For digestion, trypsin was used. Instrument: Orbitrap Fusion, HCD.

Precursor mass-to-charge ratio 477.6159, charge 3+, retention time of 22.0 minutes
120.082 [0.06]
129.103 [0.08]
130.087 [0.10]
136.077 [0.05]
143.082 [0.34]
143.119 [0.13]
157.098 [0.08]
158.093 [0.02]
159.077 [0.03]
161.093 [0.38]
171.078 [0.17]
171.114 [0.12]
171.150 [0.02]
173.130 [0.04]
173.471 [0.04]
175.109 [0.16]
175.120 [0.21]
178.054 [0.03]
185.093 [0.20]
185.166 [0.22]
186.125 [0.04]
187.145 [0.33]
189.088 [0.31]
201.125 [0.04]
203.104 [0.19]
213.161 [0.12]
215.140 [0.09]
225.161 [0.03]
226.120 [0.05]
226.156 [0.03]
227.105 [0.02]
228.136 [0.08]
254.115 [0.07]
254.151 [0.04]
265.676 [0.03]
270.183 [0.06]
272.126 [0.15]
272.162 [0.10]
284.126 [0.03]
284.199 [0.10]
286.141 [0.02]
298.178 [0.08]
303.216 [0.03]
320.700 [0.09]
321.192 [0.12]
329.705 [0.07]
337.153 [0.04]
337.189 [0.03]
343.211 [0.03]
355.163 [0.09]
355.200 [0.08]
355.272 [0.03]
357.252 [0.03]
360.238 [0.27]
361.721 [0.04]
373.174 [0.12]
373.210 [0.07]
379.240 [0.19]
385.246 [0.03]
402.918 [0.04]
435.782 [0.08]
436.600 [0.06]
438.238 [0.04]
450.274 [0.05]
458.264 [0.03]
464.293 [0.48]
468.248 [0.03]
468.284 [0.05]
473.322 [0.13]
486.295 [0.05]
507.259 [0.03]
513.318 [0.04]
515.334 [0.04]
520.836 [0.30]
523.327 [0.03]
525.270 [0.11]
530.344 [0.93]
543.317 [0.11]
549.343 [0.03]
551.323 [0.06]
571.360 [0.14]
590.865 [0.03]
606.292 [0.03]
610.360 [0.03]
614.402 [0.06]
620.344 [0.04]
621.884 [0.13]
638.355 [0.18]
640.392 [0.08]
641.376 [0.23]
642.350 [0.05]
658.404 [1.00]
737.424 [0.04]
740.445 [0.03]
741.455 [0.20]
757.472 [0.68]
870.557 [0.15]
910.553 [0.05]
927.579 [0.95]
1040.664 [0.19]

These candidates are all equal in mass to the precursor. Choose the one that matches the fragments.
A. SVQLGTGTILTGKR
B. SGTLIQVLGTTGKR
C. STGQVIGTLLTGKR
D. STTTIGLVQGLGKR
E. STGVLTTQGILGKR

Select D (STTTIGLVQGLGKR).

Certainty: 99%
Marked peaks:
y1 175.120
y2 303.216
y3 360.238
y4 473.322
y5 530.344
y5^2 265.676
y6 658.404
y6^2 329.705
y7 757.472
y7^2 379.240
y8 870.557
y8^2 435.782
y9 927.579
y9^2 464.293
y10 1040.664
y10^2 520.836
y11^2 571.360
y12^2 621.884
b2 189.088
y1-17 158.093
y3-17 343.211
y5-17 513.318
y6-17 641.376
y6-17^2 321.192
y7-17 740.445
y9-17 910.553
b2-18 171.078
b3-18 272.126
b4-18 373.174
a2 161.093
int IG-28 143.119
int IG 171.114
int TT-28 175.109
int TT-18 185.093
int LV-28 185.166
int GK 186.125
int TI-28 187.145
int TT 203.104
int LV 213.161
int TI 215.140
int VQ 228.136
int TIG-18 254.151
int GLV 270.183
int TIG 272.162
int IGL 284.199
int TTIG 373.210
int TIGL 385.246